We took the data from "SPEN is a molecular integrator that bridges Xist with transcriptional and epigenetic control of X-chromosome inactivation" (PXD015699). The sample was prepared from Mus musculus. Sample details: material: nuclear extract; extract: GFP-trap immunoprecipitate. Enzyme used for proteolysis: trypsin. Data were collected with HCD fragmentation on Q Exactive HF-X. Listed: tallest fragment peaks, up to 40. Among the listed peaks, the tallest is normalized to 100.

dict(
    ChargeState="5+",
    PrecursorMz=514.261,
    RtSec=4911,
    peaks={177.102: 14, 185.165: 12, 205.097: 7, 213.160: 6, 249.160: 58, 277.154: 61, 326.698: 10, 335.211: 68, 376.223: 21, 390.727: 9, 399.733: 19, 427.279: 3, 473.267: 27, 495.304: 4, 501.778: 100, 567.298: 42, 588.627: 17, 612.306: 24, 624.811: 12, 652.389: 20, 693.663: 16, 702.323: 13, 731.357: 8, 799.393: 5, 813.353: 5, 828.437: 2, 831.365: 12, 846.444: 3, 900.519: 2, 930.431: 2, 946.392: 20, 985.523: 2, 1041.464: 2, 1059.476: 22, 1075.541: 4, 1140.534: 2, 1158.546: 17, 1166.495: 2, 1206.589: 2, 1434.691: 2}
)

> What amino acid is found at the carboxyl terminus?
R, arginine.

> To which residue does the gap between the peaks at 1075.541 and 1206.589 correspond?
Observed 131.048, residue mass 131.040, matched to methionine (M).

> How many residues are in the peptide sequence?
21 residues long.

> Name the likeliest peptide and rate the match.
YLVLDEADRMLDMGFEPQIRR
How sure: 99%

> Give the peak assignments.
177.102 → internal-GF-CO
185.165 → internal-LV-CO
205.097 → internal-GF
213.160 → internal-LV
249.160 → a2+
277.154 → b2+
326.698 → y5-NH3++
335.211 → y5++
376.223 → b3+
390.727 → y6-H2O++
399.733 → y6++
427.279 → y3-NH3+
473.267 → y7++
495.304 → internal-PQIR
501.778 → y8++
567.298 → y9++
588.627 → y14+++
612.306 → y15+++
624.811 → y10++
652.389 → y5-NH3+
693.663 → y17+++
731.357 → y18+++
985.523 → y8-NH3+
1075.541 → b9+
1206.589 → b10+
1434.691 → b12+